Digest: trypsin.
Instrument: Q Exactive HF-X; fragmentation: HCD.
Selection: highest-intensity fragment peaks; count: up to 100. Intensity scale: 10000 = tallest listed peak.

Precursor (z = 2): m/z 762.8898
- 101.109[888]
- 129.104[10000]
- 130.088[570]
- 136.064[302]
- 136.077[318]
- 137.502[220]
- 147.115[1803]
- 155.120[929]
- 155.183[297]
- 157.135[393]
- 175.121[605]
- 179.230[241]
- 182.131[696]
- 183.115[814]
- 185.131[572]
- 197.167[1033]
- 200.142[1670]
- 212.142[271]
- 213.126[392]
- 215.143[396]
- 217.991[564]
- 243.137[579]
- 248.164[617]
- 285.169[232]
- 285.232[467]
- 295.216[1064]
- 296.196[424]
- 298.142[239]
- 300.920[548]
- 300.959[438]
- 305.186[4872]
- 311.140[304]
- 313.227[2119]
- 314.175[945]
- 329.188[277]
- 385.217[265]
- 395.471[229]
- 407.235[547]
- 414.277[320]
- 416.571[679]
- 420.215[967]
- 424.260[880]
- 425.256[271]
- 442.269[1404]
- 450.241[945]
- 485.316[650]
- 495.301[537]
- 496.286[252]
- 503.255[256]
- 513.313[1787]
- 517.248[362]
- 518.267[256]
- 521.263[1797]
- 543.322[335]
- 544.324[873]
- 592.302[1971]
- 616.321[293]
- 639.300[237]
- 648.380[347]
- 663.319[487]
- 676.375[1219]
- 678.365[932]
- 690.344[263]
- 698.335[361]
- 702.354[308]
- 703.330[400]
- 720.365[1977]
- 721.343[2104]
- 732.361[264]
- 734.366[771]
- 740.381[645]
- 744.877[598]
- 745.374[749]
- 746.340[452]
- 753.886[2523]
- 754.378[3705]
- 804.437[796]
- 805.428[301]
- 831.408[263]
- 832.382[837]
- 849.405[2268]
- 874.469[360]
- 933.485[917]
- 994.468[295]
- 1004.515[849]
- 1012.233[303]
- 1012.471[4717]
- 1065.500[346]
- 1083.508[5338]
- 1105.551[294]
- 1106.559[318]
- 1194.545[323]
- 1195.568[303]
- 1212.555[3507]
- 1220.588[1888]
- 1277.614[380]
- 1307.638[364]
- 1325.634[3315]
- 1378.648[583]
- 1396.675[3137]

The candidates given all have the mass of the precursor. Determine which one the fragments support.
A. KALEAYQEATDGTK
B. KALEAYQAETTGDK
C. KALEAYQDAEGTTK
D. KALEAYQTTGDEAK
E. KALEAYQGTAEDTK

It's A: KALEAYQEATDGTK.

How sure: high
Peak annotations:
147.115 → y1
248.164 → y2
305.186 → y3
420.215 → y4
521.263 → y5
592.302 → y6
721.343 → y7
849.405 → y8
1012.471 → y9
1083.508 → y10
1212.555 → y11
1325.634 → y12
663.319 → y12++
1396.675 → y13
200.142 → b2
313.227 → b3
442.269 → b4
513.313 → b5
676.375 → b6
804.437 → b7
933.485 → b8
1004.515 → b9
1105.551 → b10
1220.588 → b11
1277.614 → b12
1378.648 → b13
129.104 → y1-H2O
130.088 → y1-NH3
503.255 → y5-H2O
703.330 → y7-H2O
832.382 → y8-NH3
994.468 → y9-H2O
1065.500 → y10-H2O
1194.545 → y11-H2O
1307.638 → y12-H2O
182.131 → b2-H2O
183.115 → b2-NH3
295.216 → b3-H2O
296.196 → b3-NH3
424.260 → b4-H2O
495.301 → b5-H2O
496.286 → b5-NH3
101.109 → a1
285.232 → a3
414.277 → a4
485.316 → a5
648.380 → a6
753.886 → precursor-H2O++
754.378 → precursor-NH3++
157.135 → internal AL-CO
185.131 → internal AL
215.143 → internal LE-CO
243.137 → internal LE
314.175 → internal ALE
136.077 → imm(Y)
1106.559 → b10 M+1